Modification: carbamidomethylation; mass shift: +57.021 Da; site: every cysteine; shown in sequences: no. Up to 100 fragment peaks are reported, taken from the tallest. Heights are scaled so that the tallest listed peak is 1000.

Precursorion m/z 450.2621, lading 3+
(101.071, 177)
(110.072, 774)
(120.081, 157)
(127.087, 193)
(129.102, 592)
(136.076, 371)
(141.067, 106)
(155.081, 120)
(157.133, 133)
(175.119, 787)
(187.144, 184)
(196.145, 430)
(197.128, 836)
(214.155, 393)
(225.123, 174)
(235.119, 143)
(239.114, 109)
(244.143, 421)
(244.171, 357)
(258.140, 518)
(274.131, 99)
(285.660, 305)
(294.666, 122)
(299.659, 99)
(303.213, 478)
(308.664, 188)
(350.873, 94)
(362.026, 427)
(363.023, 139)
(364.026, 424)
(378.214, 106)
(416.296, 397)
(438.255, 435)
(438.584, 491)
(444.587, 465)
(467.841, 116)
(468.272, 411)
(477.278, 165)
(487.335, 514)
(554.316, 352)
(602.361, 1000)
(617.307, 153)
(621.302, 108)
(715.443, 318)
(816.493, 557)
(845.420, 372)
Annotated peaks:
y_1 +R 175.119
y_2 +K 303.213
y_3 +L 416.296
y_4 +A 487.335
y_4²⁺ 244.171
y_5 +D 602.361
y_6 +L 715.443
y_7 +T 816.493
y_8²⁺ +H 477.278
y_9³⁺ +P 350.873
y_10²⁺ +G 554.316
y_8-H2O²⁺ 468.272
b_2-NH3 225.123
b_4-H2O 378.214
b_5-H2O²⁺ 258.140
b_6-NH3 617.307
b_6-H2O²⁺ 308.664
b_8-NH3 845.420
a_1 101.071
a_2 214.155
prec-NH3³⁺ 444.587
int(GP-CO) 127.087
int(GP) 155.081
int(PH) 235.119
int(HT) 239.114
immonium H 110.072
First choice: QLGPHTLDALKR (99%)
Calculated mass: 1347.7623 Da
Precursor mass error: +1.6 ppm
Matched intensity: 61%
Cleavages seen: 10 of 11
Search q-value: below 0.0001
Measured neutral mass: 1347.764 Da

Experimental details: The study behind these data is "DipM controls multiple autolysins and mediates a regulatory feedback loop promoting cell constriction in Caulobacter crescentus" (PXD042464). Sample organism: Caulobacter vibrioides. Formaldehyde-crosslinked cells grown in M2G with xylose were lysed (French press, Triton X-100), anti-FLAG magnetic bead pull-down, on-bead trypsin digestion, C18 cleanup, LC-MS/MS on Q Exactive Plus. The proteins underwent trypsin digestion. Spectra from Q Exactive Plus, fragmentation method HCD.